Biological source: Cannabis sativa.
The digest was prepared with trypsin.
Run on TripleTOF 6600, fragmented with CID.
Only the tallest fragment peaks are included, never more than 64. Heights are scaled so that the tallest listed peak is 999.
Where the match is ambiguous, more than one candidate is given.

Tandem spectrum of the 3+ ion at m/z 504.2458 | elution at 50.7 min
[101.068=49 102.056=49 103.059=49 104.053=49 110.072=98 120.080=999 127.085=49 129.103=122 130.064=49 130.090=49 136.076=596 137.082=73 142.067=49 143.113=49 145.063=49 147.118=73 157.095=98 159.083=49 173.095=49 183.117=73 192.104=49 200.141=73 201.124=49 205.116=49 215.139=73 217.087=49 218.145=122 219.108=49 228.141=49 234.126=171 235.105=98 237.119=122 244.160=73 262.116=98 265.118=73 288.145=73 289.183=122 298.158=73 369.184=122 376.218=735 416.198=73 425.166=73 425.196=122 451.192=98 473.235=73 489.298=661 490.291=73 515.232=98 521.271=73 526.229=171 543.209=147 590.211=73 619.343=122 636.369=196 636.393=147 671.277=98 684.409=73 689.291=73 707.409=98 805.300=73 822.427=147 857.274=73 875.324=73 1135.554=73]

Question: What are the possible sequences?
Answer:
- NFYTYDAFISAAK (prob. 0.99)

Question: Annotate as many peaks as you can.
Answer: imm F (120.08) | y1-H2O+ (129.10) | imm Y (136.08) | y2-NH3+ (201.12) | a2+ (234.13) | b2+ (262.12) | YT internal (265.12) | y3+ (289.18) | y4+ (376.22) | y5+ (489.30) | b4+ (526.23) | YTYD internal (543.21) | y6-NH3+ (619.34) | y6+ (636.37) | b5-H2O+ (671.28) | b5+ (689.29) | y7+ (707.41) | y8+ (822.43)

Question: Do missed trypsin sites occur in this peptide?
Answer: No site was missed.

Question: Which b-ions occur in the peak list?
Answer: b2, b4 and b5.

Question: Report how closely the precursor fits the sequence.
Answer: Calc. m/z 504.2453, error +1.0 ppm.